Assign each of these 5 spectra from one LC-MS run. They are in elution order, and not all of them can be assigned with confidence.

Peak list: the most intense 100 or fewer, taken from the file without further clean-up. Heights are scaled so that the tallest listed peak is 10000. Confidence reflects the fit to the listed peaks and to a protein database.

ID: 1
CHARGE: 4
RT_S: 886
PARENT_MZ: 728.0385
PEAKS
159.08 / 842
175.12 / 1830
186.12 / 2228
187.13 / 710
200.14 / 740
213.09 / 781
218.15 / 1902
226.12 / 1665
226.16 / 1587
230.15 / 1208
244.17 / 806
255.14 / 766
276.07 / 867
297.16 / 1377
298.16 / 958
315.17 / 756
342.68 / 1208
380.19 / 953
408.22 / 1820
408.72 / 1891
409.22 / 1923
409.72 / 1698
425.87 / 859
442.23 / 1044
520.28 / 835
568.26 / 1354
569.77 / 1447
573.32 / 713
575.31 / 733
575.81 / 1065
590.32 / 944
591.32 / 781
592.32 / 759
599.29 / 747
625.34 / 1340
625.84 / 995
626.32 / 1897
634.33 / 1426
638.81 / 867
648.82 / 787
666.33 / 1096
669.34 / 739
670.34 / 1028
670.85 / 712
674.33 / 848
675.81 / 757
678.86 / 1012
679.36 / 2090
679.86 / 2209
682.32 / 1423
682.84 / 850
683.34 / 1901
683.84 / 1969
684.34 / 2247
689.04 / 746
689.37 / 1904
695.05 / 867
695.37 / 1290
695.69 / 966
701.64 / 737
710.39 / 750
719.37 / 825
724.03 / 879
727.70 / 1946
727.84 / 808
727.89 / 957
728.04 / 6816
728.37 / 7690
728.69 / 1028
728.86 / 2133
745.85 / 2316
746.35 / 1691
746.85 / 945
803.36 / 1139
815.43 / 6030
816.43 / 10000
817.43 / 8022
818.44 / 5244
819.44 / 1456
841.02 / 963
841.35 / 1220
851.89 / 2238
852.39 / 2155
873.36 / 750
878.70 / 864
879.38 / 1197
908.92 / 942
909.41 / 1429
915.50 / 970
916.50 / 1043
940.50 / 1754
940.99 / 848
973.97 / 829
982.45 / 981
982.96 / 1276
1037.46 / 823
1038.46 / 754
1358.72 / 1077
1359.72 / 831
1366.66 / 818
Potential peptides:
1) DC[+57.0215]NSC[+57.0215]GDHFNPDGASHGGPQDTDRHR (prob. 90%)
Source protein: Copper chaperone for superoxide dismutase (Ccs, Q9WU84)
What each peak is: 175.12 is y1+ | 276.07 is b2+ | 342.68 is y5++ | 425.87 is y11+++ | 568.26 is y16+++ | 569.77 is y10++ | 745.85 is y14++ | 746.35 is y14++ M+1 | 746.85 is y14++ M+2 | 803.36 is y15++ | 851.89 is y16++ | 852.39 is y16++ M+1 | 878.70 is y24+++ | 908.92 is y17++ | 982.45 is y18++

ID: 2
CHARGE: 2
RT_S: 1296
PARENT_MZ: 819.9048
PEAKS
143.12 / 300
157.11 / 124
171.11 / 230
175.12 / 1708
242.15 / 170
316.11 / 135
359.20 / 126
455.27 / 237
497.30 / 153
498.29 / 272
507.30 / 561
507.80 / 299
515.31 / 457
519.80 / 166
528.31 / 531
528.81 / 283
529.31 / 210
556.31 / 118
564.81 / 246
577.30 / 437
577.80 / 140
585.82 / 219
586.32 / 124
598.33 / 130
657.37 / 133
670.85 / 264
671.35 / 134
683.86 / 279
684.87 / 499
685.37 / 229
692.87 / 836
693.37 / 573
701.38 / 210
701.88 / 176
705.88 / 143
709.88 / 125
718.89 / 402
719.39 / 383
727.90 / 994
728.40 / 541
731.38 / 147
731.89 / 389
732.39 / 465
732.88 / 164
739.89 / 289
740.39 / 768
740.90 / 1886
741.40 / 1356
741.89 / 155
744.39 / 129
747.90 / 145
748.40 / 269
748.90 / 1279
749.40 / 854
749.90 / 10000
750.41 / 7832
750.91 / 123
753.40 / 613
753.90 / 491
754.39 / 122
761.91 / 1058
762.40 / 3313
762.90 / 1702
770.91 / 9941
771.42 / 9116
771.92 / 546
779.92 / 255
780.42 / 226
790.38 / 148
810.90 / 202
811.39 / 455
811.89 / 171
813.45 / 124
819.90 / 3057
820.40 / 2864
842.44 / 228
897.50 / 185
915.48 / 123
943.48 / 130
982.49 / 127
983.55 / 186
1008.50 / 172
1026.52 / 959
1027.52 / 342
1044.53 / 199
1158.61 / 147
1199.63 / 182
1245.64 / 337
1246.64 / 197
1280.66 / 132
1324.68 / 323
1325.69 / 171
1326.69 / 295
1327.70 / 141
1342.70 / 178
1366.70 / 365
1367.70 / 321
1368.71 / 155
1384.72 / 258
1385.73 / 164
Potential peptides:
1) GLAEDVTRTT[+79.9663]PSRR (prob. 95%)
Source protein: Paralemmin-1 (Palm, Q9Z0P4)
What each peak is: 143.12 is a2+ | 157.11 is y1-H2O+ | 171.11 is b2+ | 175.12 is y1+ | 242.15 is b3+ | 316.11 is internal AED | 359.20 is internal TRT | 497.30 is y4-H2O+ | 498.29 is y4-NH3+ | 515.31 is y4+ | 528.31 is y9-H3PO4++ | 528.81 is y9-H3PO4++ M+1 | 529.31 is y9-H3PO4++ M+2 | 577.30 is y9++ | 577.80 is y9++ M+1 | 585.82 is y10-H3PO4++ | 586.32 is y10-H3PO4++ M+1 | 683.86 is b13-H3PO4++ | 770.91 is precursor-H3PO4++ | 771.42 is precursor-H3PO4++ M+1 | 771.92 is precursor-H3PO4++ M+2 | 810.90 is precursor-H2O++ | 811.39 is precursor-NH3++ | 811.89 is precursor-NH3++ M+1 | 819.90 is precursor++ | 820.40 is precursor++ M+1 | 842.44 is b8+ | 943.48 is b9+ | 1026.52 is b10-H3PO4+ | 1027.52 is b10-H3PO4+ M+1 | 1366.70 is b13-H3PO4+ | 1367.70 is b13-H3PO4+ M+1 | 1368.71 is b13-H3PO4+ M+2

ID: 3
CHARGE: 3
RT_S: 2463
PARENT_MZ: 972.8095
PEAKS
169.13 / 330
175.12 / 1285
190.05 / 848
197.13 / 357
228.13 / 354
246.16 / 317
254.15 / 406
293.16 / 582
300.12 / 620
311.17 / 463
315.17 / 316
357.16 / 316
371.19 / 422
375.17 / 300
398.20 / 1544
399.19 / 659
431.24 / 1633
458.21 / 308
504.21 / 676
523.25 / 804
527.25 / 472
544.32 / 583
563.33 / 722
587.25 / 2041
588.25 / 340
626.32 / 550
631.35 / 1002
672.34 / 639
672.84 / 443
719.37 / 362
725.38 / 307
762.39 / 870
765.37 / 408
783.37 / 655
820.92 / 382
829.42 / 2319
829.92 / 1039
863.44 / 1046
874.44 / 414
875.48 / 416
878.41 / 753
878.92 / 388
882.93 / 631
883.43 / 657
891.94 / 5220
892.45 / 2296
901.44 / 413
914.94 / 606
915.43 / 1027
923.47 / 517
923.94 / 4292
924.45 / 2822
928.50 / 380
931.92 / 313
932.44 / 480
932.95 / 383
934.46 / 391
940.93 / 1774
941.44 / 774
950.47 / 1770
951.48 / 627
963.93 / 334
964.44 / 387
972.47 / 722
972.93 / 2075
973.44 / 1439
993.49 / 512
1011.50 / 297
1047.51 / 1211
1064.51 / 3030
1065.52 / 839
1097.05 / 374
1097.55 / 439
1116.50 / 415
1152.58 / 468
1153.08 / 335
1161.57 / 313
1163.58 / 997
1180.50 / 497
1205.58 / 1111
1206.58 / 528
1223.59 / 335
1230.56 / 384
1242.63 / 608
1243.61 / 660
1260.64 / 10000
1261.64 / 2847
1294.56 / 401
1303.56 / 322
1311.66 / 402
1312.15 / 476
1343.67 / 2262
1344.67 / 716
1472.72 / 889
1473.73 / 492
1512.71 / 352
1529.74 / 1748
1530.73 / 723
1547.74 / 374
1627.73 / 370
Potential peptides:
1) VPSDVQVVQYQELKPDHSHS[+79.9663]PYKR (prob. 75%)
2) VPSDVQVVQYQELKPDHS[+79.9663]HSPYKR (prob. 15%)
Too few site-determining ions to place the modification firmly.
Source protein: Multiple C2 and transmembrane domain-containing protein 1 (Mctp1, E9PV86)
What each peak is for the first candidate: 169.13 is a2+ | 175.12 is y1+ | 197.13 is b2+ | 357.16 is y5-NH3++ | 371.19 is a4+ | 399.19 is b4+ | 563.33 is y4+ | 626.32 is b6+ | 725.38 is b7+ | 993.49 is y8-H3PO4+ | 1047.51 is y17-H3PO4++ | 1097.05 is y18-H3PO4++ | 1097.55 is y18-H3PO4++ M+1 | 1205.58 is y10-H3PO4+ | 1206.58 is y10-H3PO4+ M+1 | 1303.56 is y10+ | 1311.66 is y22-H3PO4++ | 1312.15 is y22-H3PO4++ M+1

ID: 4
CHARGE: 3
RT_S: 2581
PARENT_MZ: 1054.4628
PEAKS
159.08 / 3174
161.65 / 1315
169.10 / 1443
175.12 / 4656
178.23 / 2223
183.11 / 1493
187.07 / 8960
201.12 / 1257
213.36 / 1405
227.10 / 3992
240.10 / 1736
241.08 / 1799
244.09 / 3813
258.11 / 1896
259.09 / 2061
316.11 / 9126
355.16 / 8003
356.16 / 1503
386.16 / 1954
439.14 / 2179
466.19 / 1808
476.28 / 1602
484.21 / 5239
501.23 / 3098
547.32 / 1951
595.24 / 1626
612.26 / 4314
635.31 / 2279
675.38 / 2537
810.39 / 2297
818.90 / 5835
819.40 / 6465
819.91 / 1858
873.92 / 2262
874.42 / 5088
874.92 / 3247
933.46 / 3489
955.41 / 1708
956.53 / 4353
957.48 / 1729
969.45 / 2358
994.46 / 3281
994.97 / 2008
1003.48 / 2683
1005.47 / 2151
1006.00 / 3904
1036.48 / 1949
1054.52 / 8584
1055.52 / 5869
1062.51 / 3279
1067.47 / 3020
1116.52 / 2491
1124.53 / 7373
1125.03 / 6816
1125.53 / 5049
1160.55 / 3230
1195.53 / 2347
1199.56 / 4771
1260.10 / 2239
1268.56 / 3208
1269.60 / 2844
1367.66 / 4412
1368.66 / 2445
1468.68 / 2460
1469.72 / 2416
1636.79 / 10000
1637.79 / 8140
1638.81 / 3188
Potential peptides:
1) GEEVDQSAPEQEQPATVS[+79.9663]HEEEQASTIR (prob. 95%)
Source protein: Band 4.1-like protein 3 (Epb41l3, Q9WV92)
What each peak is: 159.08 is a2+ | 175.12 is y1+ | 187.07 is b2+ | 316.11 is b3+ | 355.16 is internal PEQ | 386.16 is internal QEQ | 476.28 is y4+ | 484.21 is internal PEQE | 547.32 is y5+ | 612.26 is internal PEQEQ | 675.38 is y6+ | 818.90 is y15-H3PO4++ | 819.40 is y15-H3PO4++ M+1 | 933.46 is y8+ | 1062.51 is y9+ | 1124.53 is y20-H3PO4++ | 1125.03 is y20-H3PO4++ M+1 | 1125.53 is y20-H3PO4++ M+2 | 1199.56 is y10+ | 1367.66 is y12-H3PO4+ | 1368.66 is y12-H3PO4+ M+1 | 1636.79 is y15-H3PO4+ | 1637.79 is y15-H3PO4+ M+1 | 1638.81 is y15-H3PO4+ M+2

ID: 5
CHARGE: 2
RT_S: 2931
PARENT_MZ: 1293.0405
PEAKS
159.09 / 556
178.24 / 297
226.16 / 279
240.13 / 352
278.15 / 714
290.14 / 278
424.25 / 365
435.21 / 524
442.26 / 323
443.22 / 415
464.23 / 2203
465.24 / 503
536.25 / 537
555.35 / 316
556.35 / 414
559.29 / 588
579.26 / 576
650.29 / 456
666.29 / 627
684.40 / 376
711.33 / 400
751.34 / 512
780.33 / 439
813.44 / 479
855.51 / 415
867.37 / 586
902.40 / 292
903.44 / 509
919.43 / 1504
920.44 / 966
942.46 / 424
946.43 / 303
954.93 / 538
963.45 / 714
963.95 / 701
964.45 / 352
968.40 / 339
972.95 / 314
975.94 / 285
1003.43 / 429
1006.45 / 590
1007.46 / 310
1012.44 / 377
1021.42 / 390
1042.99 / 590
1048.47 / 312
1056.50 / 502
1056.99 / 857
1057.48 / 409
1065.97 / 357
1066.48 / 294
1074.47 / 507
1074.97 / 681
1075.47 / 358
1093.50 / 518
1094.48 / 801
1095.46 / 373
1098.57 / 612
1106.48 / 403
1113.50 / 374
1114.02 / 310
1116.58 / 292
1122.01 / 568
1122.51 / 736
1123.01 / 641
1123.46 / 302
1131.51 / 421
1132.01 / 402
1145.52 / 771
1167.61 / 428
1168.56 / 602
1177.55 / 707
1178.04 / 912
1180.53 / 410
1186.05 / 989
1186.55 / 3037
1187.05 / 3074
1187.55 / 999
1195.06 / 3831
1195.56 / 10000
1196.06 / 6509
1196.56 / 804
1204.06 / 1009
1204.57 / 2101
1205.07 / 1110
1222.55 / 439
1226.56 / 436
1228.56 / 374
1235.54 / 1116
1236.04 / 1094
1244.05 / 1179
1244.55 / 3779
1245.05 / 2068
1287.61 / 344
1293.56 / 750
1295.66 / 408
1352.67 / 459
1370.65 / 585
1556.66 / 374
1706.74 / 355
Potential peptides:
1) KIAELEEERS[+79.9663]QGS[+79.9663]TSNSDWMK (prob. 80%)
2) KIAELEEERS[+79.9663]QGST[+79.9663]SNSDWMK (prob. 10%)
Too few site-determining ions to place the modification firmly.
Source protein: Microtubule-associated protein 1B (Map1b, P14873)
What each peak is for the first candidate: 159.09 is imm(W) | 278.15 is y2+ | 424.25 is b4-H2O+ | 442.26 is b4+ | 464.23 is y3+ | 465.24 is y3+ M+1 | 555.35 is b5+ | 579.26 is y4+ | 666.29 is y5+ | 684.40 is b6+ | 780.33 is y6+ | 813.44 is b7+ | 867.37 is y7+ | 942.46 is b8+ | 954.93 is b17-H3PO4++ | 968.40 is y8+ | 1012.44 is b18-H3PO4++ | 1098.57 is b9+ | 1123.46 is y19-H3PO4++ | 1167.61 is b10-H3PO4+ | 1244.05 is precursor-H3PO4++ | 1295.66 is b11-H3PO4+ | 1352.67 is b12-H3PO4+

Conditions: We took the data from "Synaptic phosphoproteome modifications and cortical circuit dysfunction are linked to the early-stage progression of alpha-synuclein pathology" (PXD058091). The sample was sourced from Mus musculus. Experimental condition: strain: C57; material: sensorimotor cortex homogenate; treatment: monomeric alpha-synuclein (control); time: 3 months post-injection; extract: phosphopeptide enrichment (PolyMAC). The digest was prepared with trypsin. Fragmentation: HCD; instrument: Orbitrap Fusion Lumos.